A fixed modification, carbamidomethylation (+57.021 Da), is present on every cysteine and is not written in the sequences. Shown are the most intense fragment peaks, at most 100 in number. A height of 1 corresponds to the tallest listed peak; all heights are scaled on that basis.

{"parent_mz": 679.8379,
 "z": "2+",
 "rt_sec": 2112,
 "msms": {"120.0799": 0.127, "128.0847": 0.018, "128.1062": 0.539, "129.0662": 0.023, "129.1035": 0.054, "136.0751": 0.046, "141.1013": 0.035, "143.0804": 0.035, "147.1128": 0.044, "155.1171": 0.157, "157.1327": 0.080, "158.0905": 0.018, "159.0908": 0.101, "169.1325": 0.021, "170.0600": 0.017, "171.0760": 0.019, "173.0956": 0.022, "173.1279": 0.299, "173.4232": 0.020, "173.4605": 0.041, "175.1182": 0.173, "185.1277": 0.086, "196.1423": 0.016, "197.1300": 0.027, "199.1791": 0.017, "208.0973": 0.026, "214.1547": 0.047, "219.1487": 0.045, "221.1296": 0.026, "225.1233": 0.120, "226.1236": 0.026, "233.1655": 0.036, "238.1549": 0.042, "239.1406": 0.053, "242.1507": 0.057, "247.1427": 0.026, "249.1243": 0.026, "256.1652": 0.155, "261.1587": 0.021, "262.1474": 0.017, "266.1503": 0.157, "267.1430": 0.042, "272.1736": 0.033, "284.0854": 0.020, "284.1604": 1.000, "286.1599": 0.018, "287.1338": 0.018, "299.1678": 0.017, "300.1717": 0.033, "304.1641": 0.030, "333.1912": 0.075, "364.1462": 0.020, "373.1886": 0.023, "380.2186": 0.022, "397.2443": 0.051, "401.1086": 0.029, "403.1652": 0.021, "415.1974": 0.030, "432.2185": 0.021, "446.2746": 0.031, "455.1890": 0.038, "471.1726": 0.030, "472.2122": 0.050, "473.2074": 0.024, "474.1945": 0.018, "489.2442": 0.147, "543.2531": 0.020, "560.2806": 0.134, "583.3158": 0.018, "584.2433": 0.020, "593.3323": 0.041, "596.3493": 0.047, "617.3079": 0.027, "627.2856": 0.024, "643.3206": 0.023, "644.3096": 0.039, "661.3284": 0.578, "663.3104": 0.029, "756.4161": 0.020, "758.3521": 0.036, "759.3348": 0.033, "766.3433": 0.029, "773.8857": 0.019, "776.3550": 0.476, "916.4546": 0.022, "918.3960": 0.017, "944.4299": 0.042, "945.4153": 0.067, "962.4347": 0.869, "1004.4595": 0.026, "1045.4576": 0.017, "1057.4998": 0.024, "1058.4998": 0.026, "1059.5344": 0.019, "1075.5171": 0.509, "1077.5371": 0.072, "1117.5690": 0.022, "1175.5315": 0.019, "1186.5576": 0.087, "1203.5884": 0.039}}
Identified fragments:
* 175.1182 = y1
* 304.1641 = y2
* 432.2185 = y3
* 489.2442 = y4
* 560.2806 = y5
* 661.3284 = y6
* 776.3550 = y7
* 962.4347 = y8
* 1075.5171 = y9
* 1203.5884 = y10
* 284.1604 = b2
* 397.2443 = b3
* 583.3158 = b4
* 158.0905 = y1-NH3
* 287.1338 = y2-NH3
* 415.1974 = y3-NH3
* 472.2122 = y4-NH3
* 543.2531 = y5-NH3
* 643.3206 = y6-H2O
* 644.3096 = y6-NH3
* 758.3521 = y7-H2O
* 759.3348 = y7-NH3
* 944.4299 = y8-H2O
* 945.4153 = y8-NH3
* 473.2074 = y8-NH3^2+
* 1057.4998 = y9-H2O
* 1058.4998 = y9-NH3
* 1186.5576 = y10-NH3
* 266.1503 = b2-H2O
* 380.2186 = b3-NH3
* 128.1062 = a1
* 256.1652 = a2
* 129.0662 = int. AG
* 214.1547 = int. QI-CO
* 242.1507 = int. QI
* 300.1717 = int. IW
* 403.1652 = int. WDT
* 159.0908 = immonium W
Top hit: [Acetyl]-LQIWDTAGQER - 0.80 / none of these - 0.20
Measured neutral mass: 1357.661 Da

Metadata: The sample was obtained from Mus musculus. Sample conditions: material: cerebral cortex; treatment: naive (no nerve injury); fraction: 5. Cleaved with trypsin. For these measurements the instrument was Orbitrap Fusion and fragmentation was done by HCD.